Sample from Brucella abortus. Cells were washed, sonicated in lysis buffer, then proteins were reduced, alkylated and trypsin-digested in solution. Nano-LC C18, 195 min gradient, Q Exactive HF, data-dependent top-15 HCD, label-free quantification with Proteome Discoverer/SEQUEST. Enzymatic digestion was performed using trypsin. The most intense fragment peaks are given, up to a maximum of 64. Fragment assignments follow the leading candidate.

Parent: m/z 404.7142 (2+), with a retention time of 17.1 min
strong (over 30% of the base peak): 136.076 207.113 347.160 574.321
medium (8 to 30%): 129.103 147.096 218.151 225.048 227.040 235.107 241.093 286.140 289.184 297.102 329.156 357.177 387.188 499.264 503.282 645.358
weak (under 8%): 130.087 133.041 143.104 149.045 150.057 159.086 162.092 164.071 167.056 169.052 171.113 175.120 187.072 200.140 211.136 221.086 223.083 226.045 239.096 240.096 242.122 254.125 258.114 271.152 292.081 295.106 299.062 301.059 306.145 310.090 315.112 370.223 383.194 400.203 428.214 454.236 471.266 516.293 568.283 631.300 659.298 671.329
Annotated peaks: 218.151 = y_2, 289.184 = y_3, 503.282 = y_5, 574.321 = y_6, 645.358 = y_7, 235.107 = b_2, 306.145 = b_3, 129.103 = y_1-H2O, 130.087 = y_1-NH3, 200.140 = y_2-H2O, 387.188 = y_4-NH3, 207.113 = a_2, 171.113 = int. AV, 187.072 = int. DA, 286.140 = int. AVD, 357.177 = int. AAVD, 136.076 = immonium Y
Candidate: YAAVDAAK (0.99)
Mods: none
Chemical formula: C36H57N9O12
Monoisotopic mass: 807.4127 Da
Mass error: +1.5 ppm
Protein match: Polyribonucleotide nucleotidyltransferase (pnp, Q57A96)
Residues: 266-273
Species: Brucella abortus
Observed mass: 807.414 Da
Order not shown by the fragments: V4-D5, A7-K8